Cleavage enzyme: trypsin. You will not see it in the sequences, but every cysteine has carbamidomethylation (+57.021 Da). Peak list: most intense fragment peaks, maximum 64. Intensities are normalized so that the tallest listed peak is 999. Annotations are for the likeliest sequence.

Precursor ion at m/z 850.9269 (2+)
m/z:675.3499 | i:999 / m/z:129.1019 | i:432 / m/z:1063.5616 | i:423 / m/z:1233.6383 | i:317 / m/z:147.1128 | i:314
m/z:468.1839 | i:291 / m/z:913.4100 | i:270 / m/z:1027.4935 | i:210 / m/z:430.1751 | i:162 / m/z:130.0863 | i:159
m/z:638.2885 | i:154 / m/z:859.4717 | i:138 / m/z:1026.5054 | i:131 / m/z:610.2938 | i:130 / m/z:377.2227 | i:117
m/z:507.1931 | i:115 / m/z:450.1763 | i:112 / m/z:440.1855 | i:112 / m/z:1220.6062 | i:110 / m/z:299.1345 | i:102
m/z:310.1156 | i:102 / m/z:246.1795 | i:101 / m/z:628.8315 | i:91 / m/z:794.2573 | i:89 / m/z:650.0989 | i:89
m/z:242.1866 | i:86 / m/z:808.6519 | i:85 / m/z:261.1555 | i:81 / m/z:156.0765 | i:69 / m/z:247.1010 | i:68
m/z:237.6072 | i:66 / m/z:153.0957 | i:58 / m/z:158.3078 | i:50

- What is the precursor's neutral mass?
  It is 1699.839 Da, since (m/z − 1.00728) × 2 gives that value.

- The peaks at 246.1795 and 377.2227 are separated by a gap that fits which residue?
  The gap equals 131.0432 and corresponds to methionine (M), which has a residue mass of 131.0405.

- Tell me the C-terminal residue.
  K, lysine.

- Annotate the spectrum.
  129.1019 (y1-H2O), 130.0863 (y1-NH3), 147.1128 (y1), 246.1795 (y2), 299.1345 (internal PSN), 310.1156 (internal GN[Deamidated]H), 377.2227 (y3), 430.1751 (internal PSNM), 440.1855 (a5), 450.1763 (b5-H2O), 468.1839 (b5), 507.1931 (b6-H2O), 610.2938 (a7), 638.2885 (b7), 675.3499 (y6), 859.4717 (y8), 913.4100 (b10), 1026.5054 (b11), 1063.5616 (y10)

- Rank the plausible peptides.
  TGGN[Deamidated]HGIGFAIPSNMVK
Probability: 95%

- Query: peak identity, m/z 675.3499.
  The identity of the m/z 675.3499 peak is y6: the last 6 residues (PSNMVK), charge 1+.

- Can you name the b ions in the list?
  b5, b7, b10 and b11.